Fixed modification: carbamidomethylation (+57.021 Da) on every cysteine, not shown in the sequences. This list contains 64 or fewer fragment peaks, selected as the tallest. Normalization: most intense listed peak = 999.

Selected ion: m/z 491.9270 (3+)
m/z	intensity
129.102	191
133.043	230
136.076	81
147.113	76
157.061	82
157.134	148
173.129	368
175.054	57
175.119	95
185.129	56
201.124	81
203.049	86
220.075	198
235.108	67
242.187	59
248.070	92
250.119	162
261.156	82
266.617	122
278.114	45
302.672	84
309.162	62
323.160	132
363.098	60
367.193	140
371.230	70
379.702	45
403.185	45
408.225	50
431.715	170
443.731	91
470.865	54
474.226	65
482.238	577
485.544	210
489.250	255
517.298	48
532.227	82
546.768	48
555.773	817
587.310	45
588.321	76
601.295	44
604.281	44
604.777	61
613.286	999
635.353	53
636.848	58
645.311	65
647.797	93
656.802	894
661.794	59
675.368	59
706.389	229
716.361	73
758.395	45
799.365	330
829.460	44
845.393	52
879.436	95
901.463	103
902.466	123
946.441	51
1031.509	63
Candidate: HAGHELLQVPMGGK
Chance of being right: 0.90
Elemental formula: C64H104N20O18S
Monoisotopic mass: 1472.7558 Da
Error: +2.3 ppm
Peak annotations: {"129.102": "y1-H2O", "147.113": "y1", "261.156": "y3", "266.617": "b5++", "323.160": "b6++", "379.702": "b7++", "403.185": "b4", "443.731": "b8++", "489.250": "y5", "532.227": "b5", "588.321": "y6", "645.311": "b6", "758.395": "b7", "829.460": "y8"}

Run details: Sample organism: Cricetulus griseus. The peptides result from digestion with trypsin. Tandem mass spectra were obtained on Orbitrap Eclipse by means of HCD fragmentation.